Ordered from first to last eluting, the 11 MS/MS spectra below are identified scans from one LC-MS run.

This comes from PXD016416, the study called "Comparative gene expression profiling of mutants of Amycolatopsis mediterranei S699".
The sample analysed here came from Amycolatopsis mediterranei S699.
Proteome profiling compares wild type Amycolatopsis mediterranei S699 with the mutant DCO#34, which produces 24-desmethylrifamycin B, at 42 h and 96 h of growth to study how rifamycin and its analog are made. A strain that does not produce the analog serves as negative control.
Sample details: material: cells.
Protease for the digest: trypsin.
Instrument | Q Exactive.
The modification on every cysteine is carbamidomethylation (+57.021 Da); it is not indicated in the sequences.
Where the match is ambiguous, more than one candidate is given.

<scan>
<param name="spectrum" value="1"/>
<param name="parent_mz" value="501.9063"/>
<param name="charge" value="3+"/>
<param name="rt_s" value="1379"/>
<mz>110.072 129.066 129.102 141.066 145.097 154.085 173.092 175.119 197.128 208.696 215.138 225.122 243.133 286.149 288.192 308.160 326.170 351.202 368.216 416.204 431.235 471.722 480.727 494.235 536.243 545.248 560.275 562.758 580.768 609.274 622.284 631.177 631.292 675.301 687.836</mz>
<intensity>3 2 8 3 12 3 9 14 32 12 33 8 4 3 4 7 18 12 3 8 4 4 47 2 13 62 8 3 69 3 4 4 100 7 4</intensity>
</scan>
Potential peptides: {"ELTAEERDEQQR": "99%"}
What each peak is: [(631.292, "y10 2+"), (580.768, "y9 2+"), (545.248, "y8 2+"), (480.727, "y7 2+"), (215.138, "a2"), (326.170, "b3-H2O"), (175.119, "y1"), (536.243, "y8-H2O 2+"), (145.097, "int TA-CO"), (173.092, "int TA"), (416.204, "y6 2+"), (225.122, "b2-H2O"), (560.275, "y4"), (675.301, "y5"), (622.284, "y10-H2O 2+"), (431.235, "y3"), (471.722, "y7-H2O 2+"), (687.836, "y11 2+"), (243.133, "b2"), (286.149, "y2-NH3")]

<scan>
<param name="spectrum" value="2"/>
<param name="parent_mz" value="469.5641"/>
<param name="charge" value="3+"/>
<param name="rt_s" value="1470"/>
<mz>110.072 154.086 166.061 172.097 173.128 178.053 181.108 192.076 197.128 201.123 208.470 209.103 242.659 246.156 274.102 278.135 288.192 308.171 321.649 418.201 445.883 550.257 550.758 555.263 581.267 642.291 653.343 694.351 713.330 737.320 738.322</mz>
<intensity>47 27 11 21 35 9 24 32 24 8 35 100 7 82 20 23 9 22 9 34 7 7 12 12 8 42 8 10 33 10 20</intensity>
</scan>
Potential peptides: {"AHVSADLASHGDAR": "99%"}
What each peak is: [(209.103, "b2"), (246.156, "y2"), (110.072, "imm(H)"), (642.291, "y6"), (418.201, "y4"), (713.330, "y7"), (181.108, "a2"), (278.135, "y5 2+"), (308.171, "b3"), (274.102, "int SAD"), (555.263, "y5"), (694.351, "b7"), (321.649, "y6 2+"), (581.267, "b6"), (445.883, "y13 3+"), (550.257, "y11 2+")]

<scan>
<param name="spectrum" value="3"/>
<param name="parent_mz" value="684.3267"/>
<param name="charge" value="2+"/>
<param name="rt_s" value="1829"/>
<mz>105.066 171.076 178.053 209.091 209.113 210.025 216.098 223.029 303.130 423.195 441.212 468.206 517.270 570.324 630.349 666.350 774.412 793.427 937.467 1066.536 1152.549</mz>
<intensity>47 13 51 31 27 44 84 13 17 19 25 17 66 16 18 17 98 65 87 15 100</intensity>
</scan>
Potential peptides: {"SQSGAYGSLPTSGR": "90%"}
What each peak is: [(1152.549, "y12"), (774.412, "y8"), (937.467, "y9"), (216.098, "b2"), (517.270, "y5"), (630.349, "y6"), (303.130, "b3")]

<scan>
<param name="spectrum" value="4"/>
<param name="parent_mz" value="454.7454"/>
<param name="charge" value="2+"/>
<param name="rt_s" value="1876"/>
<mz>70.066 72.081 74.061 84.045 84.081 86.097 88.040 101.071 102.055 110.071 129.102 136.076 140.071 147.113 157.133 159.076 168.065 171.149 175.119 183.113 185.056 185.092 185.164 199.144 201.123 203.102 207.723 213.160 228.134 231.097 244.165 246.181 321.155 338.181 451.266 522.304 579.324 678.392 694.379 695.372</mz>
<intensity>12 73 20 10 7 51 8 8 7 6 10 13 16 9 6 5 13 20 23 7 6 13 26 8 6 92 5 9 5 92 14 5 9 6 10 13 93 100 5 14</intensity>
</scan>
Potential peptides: {"TEVGALYR": "99%"}
What each peak is: [(678.392, "y6"), (579.324, "y5"), (203.102, "a2"), (231.097, "b2"), (72.081, "imm(V)"), (86.097, "imm(L/I)"), (175.119, "y1"), (74.061, "a1"), (522.304, "y4"), (136.076, "imm(Y)"), (84.045, "imm(E-H2O)"), (451.266, "y3"), (321.155, "y2-NH3"), (102.055, "imm(E)"), (338.181, "y2"), (228.134, "int VGA")]

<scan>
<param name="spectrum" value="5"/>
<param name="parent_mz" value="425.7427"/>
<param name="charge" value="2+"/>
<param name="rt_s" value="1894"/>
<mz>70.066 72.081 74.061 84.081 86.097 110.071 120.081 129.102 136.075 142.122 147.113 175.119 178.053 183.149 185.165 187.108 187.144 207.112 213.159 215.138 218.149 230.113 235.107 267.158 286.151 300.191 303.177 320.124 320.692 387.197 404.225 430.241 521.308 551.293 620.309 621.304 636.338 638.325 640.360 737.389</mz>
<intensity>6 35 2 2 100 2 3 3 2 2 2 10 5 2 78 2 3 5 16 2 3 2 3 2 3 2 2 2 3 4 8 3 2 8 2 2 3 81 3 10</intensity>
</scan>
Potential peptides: {"LVSFTQR": "99%"}
What each peak is: [(86.097, "imm(L/I)"), (638.325, "y5"), (185.165, "a2"), (72.081, "imm(V)"), (213.159, "b2"), (175.119, "y1"), (737.389, "y6"), (404.225, "y3"), (551.293, "y4"), (207.112, "int SF-CO"), (387.197, "y3-NH3"), (286.151, "y2-NH3"), (120.081, "imm(F)"), (235.107, "int SF"), (230.113, "int TQ"), (621.304, "y5-NH3"), (187.108, "int VS"), (620.309, "y5-H2O"), (74.061, "imm(T)"), (303.177, "y2"), (300.191, "b3")]

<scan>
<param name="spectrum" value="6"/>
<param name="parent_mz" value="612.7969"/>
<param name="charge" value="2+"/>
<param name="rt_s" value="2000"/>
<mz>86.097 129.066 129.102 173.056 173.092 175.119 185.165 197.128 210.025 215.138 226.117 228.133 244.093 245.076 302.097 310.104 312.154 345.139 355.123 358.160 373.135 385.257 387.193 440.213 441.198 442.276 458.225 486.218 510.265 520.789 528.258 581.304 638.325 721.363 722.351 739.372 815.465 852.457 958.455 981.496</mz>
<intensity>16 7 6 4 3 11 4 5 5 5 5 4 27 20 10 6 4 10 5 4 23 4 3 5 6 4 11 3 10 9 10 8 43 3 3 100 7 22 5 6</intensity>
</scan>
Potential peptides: {"AGDEITGASTFR": "99%"}
What each peak is: [(739.372, "y7"), (638.325, "y6"), (244.093, "b3"), (373.135, "b4"), (852.457, "y8"), (245.076, "int DE"), (86.097, "imm(L/I)"), (175.119, "y1"), (458.225, "a5"), (345.139, "a4"), (510.265, "y4"), (302.097, "int GDE"), (581.304, "y5"), (129.066, "b2"), (981.496, "y9"), (215.138, "int IT"), (355.123, "b4-H2O"), (197.128, "int IT-H2O"), (358.160, "int DEI"), (173.056, "int GD"), (486.218, "b5"), (721.363, "y7-H2O"), (722.351, "y7-NH3")]

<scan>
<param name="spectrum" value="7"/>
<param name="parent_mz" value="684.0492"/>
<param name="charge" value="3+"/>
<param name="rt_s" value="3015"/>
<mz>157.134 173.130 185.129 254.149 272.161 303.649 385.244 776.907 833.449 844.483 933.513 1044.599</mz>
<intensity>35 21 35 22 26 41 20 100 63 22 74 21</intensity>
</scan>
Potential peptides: {"IASLLGAEGGHSIAESIGVLR": "90%"}
What each peak is: [(776.907, "y16 2+"), (933.513, "y19 2+"), (833.449, "y17 2+"), (185.129, "b2"), (157.134, "a2"), (272.161, "b3"), (254.149, "b3-H2O"), (844.483, "y8"), (1044.599, "y10"), (385.244, "b4")]

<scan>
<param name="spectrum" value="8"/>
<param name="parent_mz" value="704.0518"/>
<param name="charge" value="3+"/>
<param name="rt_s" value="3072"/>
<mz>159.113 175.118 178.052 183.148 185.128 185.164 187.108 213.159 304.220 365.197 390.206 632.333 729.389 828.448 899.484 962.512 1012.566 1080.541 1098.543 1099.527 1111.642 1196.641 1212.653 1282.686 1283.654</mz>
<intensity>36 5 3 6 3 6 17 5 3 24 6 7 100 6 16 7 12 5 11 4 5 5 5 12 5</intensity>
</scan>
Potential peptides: {"SVFADGIAHTVLAVPIEQSR": "90%"}
What each peak is: [(729.389, "y6"), (159.113, "a2"), (365.197, "y6 2+"), (187.108, "b2"), (899.484, "y8"), (1282.686, "b13"), (1012.566, "y9"), (1098.543, "b11"), (962.512, "y18 2+"), (632.333, "y5"), (185.164, "int VL-CO"), (828.448, "y7"), (390.206, "y3"), (175.118, "y1"), (1111.642, "y10"), (213.159, "int VL"), (1080.541, "b11-H2O"), (185.128, "int IA")]

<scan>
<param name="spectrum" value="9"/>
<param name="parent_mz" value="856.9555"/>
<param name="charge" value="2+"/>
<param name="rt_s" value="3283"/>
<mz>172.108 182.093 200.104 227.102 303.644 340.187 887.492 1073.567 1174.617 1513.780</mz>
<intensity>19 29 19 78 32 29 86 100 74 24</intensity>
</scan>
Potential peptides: {"QAPELTWAETLANLR": "90%"}
What each peak is: [(1073.567, "y9"), (887.492, "y8"), (227.102, "int PE"), (1174.617, "y10"), (340.187, "int PEL"), (182.093, "b2-H2O"), (1513.780, "y13"), (172.108, "a2"), (200.104, "b2")]

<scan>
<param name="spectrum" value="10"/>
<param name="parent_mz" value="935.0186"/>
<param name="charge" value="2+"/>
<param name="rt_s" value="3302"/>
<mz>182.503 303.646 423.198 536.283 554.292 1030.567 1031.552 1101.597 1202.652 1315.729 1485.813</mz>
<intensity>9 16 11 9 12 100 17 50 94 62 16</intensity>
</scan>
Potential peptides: {"SAGPAGLITAPAADVLAFAR": "90%"}
What each peak is: [(1030.567, "y10"), (1202.652, "y12"), (1315.729, "y13"), (1101.597, "y11"), (1485.813, "y15"), (554.292, "b7"), (423.198, "b6-H2O"), (536.283, "b7-H2O")]

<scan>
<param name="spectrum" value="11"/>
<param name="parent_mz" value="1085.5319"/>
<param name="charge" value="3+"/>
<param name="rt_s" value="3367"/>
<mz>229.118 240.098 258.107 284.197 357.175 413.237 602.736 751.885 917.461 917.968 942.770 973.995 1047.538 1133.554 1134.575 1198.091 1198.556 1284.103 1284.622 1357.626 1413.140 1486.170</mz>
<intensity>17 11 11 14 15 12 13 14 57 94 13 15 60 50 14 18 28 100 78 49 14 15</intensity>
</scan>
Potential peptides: {"ALVEQFGDEGDFIPAYSAQDFVNALERPR": "90%"}
What each peak is: [(1284.103, "y23 2+"), (917.968, "y16 2+ iso1"), (1047.538, "y18 2+"), (917.461, "y16 2+"), (1133.554, "y20 2+"), (1357.626, "y24 2+"), (1198.091, "y21 2+"), (229.118, "int VE"), (1486.170, "y26 2+"), (973.995, "y17 2+"), (357.175, "int VEQ"), (1413.140, "y25-NH3 2+"), (751.885, "y13 2+"), (284.197, "b3"), (413.237, "b4"), (240.098, "int EQ-H2O"), (258.107, "int EQ")]